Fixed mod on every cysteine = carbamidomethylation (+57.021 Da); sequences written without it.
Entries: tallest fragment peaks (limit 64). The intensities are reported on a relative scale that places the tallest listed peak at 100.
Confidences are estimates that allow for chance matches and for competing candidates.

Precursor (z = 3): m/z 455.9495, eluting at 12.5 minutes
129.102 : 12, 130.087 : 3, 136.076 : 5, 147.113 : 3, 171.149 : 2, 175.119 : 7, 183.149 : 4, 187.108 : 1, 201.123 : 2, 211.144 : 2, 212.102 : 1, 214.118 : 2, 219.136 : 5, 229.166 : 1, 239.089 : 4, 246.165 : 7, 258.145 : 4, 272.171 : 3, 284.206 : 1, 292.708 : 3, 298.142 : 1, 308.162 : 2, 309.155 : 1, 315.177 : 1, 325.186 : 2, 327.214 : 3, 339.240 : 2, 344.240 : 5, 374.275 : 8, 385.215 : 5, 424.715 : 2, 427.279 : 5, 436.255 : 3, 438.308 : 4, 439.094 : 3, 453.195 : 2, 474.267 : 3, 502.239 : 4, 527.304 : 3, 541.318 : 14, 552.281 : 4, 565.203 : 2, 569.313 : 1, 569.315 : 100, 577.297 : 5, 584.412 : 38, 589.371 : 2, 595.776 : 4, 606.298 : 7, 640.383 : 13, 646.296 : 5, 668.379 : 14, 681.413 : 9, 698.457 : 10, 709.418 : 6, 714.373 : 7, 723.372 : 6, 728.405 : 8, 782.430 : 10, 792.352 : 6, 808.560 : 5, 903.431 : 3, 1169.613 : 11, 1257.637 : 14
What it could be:
  RIGQNVNPIKVK	99%
Modified residues: none
Formula: C60H108N20O16
Calculated mass: 1364.8252 Da
Share of listed intensity explained: 55%
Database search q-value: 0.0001
Protein match: Photosystem I reaction center subunit II, chloroplastic (psaD, Q39615)
Residues: 174-185
Measured neutral mass: 1364.827 Da
Marked peaks:
129.102 : 12 "y(1)-H2O", 130.087 : 3 "y(1)-NH3", 136.076 : 5 "n/a", 147.113 : 3 "y(1)", 171.149 : 2 "n/a", 175.119 : 7 "n/a", 183.149 : 4 "internal PI-CO", 187.108 : 1 "n/a", 201.123 : 2 "n/a", 211.144 : 2 "internal PI", 212.102 : 1 "internal NP", 214.118 : 2 "internal NV", 219.136 : 5 "b(4)-H2O²⁺", 229.166 : 1 "n/a", 239.089 : 4 "n/a", 246.165 : 7 "n/a", 258.145 : 4 "n/a", 272.171 : 3 "n/a", 284.206 : 1 "n/a", 292.708 : 3 "y(5)²⁺", 298.142 : 1 "n/a", 308.162 : 2 "n/a", 309.155 : 1 "n/a", 315.177 : 1 "n/a", 325.186 : 2 "internal NPI", 327.214 : 3 "b(3)", 339.240 : 2 "internal PIK", 344.240 : 5 "n/a", 374.275 : 8 "y(3)", 385.215 : 5 "n/a", 424.715 : 2 "n/a", 427.279 : 5 "n/a", 436.255 : 3 "n/a", 438.308 : 4 "internal PIKV", 439.094 : 3 "n/a", 453.195 : 2 "n/a", 474.267 : 3 "n/a", 502.239 : 4 "n/a", 527.304 : 3 "n/a", 541.318 : 14 "a(5)", 552.281 : 4 "n/a", 565.203 : 2 "n/a", 569.313 : 1 "n/a", 569.315 : 100 "b(5)", 577.297 : 5 "n/a", 584.412 : 38 "y(5)", 589.371 : 2 "n/a", 595.776 : 4 "n/a", 606.298 : 7 "n/a", 640.383 : 13 "n/a", 646.296 : 5 "n/a", 668.379 : 14 "b(6)", 681.413 : 9 "n/a", 698.457 : 10 "y(6)", 709.418 : 6 "n/a", 714.373 : 7 "n/a", 723.372 : 6 "n/a", 728.405 : 8 "n/a", 782.430 : 10 "b(7)", 792.352 : 6 "n/a", 808.560 : 5 "n/a", 903.431 : 3 "n/a", 1169.613 : 11 "n/a", 1257.637 : 14 "n/a"

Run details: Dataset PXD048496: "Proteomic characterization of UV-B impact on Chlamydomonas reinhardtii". Species sampled: Chlamydomonas reinhardtii. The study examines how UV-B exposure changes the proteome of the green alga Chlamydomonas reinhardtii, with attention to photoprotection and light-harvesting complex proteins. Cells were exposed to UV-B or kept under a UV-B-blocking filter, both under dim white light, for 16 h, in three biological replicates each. Recorded for this sample: material: cells, membrane-enriched pellet; treatment: control (UV-B blocked); time: 16 h; medium: High Salt Medium. Digestion was done with trypsin. Spectrometer: Q Exactive HF.